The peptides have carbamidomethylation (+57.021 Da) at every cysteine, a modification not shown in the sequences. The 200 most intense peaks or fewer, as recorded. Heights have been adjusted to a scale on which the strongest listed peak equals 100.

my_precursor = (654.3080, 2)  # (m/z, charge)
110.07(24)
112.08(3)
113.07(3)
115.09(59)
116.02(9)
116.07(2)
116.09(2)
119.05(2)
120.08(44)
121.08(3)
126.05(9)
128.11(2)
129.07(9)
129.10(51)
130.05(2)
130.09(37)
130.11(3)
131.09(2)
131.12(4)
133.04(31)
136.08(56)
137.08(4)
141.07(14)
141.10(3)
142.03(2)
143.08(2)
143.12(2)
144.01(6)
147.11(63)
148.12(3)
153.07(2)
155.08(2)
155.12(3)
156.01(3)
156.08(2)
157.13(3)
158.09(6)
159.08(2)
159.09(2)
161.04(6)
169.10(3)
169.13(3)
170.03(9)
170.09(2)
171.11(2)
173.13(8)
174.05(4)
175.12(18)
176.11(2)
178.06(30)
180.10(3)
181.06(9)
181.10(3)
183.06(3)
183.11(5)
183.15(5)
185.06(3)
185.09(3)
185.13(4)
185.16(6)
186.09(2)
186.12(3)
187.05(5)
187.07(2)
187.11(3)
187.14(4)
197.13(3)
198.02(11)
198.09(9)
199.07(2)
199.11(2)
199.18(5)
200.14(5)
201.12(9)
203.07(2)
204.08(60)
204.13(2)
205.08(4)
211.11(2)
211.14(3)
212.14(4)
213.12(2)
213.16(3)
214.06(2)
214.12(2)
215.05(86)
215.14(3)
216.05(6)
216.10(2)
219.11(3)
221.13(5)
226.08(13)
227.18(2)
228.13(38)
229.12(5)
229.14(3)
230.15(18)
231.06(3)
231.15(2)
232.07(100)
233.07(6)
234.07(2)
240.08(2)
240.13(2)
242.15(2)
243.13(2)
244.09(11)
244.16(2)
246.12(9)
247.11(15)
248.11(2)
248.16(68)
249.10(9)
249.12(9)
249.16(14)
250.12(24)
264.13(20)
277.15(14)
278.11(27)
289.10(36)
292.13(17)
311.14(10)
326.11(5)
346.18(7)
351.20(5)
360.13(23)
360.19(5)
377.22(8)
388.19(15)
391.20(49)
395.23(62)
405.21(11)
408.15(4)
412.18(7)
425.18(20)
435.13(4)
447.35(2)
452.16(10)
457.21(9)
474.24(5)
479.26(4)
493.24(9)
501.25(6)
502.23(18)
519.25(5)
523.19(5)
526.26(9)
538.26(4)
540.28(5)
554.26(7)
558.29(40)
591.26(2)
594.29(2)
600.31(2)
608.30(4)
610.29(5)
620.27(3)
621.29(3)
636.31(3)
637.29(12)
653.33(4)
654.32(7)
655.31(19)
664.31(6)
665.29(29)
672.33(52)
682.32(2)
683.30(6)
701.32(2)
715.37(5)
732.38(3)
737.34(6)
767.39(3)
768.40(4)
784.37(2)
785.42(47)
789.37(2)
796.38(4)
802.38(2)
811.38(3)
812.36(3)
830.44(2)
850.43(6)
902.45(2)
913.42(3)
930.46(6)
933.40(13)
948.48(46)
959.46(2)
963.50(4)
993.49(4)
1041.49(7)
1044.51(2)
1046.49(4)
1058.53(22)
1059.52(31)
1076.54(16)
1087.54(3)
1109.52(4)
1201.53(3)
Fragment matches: 147.11 y1, 248.16 y2, 395.23 y3, 558.29 y4, 672.33 y5, 785.42 y6, 948.48 y7, 1076.54 y8, 232.07 b2, 360.13 b3, 523.19 b4, 129.10 y1-H2O, 130.09 y1-NH3, 230.15 y2-H2O, 377.22 y3-H2O, 540.28 y4-H2O, 768.40 y6-NH3, 1058.53 y8-H2O, 1059.52 y8-NH3, 214.06 b2-H2O, 204.08 a2, 200.14 int(LN-CO), 221.13 int(FT-CO), 228.13 int(LN), 249.12 int(FT), 249.16 int(YL-CO), 250.12 int(NY-CO), 264.13 int(QY-CO), 277.15 int(YL), 278.11 int(NY), 289.10 int(CQ), 292.13 int(QY), 311.14 int(YF), 391.20 int(YLN), 405.21 int(QYL), 412.18 int(YFT), 425.18 int(NYF), 452.16 int(CQY), 519.25 int(QYLN), 538.26 int(LNYF), 554.26 int(YLNY), 120.08 Imm-F, 133.04 Imm-C(cam), 136.08 Imm-Y, 121.08 Imm-F isotope, 130.11 y1-H2O isotope, 131.09 y1-NH3 isotope, 137.08 Imm-Y isotope, 148.12 y1 isotope, 205.08 a2 isotope, 229.14 int(LN) isotope, 231.15 y2-H2O isotope
Sequence: ACQYLNYFTK (almost certain, 99%)
Modified residues: only the fixed ones | Elemental formula: C60H86N14O17S | Calculated monoisotopic mass: 1306.6016 Da | Share of listed intensity explained: 58% | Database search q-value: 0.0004 | Peptide ends: one end was not made by the enzyme

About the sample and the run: Species in the dataset: Spodoptera frugiperda and Trichoplusia ni. Digestion enzyme: trypsin. The software merged each recognised isotope cluster into one peak at charge 1.